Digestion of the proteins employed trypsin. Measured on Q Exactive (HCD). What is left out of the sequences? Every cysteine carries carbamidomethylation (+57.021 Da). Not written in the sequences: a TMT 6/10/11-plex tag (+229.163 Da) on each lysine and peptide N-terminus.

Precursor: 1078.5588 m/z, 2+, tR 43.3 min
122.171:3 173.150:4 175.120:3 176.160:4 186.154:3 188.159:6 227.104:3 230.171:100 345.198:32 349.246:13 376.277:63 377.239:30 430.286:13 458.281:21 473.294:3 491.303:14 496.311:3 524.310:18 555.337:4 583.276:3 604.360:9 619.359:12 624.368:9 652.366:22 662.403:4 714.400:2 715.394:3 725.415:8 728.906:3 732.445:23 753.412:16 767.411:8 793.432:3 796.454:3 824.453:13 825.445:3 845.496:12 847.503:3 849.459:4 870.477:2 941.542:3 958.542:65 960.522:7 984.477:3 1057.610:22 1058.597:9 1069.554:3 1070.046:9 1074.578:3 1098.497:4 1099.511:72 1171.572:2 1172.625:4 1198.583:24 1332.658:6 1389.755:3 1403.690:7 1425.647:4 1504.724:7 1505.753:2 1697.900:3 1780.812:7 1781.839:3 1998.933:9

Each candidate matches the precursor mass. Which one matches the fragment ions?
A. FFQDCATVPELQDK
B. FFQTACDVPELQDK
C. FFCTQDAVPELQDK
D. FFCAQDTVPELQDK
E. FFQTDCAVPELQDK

FFQTACDVPELQDK, listed as B.

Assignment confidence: firm
Assigned peaks: internal PE 227.104; whole tag 230.171; a1 349.246; y1 376.277; b1 377.239; y2-H2O 473.294; y2 491.303; a2 496.311; b2 524.310; internal PELQD 583.276; y3 619.359; a3 624.368; b3 652.366; a4 725.415; y4 732.445; b4 753.412; a5 796.454; b5 824.453; y6 958.542; b6 984.477; y7 1057.610; prec-H2O++ 1069.554; prec-NH3++ 1070.046; b7 1099.511; y8 1172.625; b8 1198.583; y9 1332.658; y10 1403.690; y11 1504.724; b13 1780.812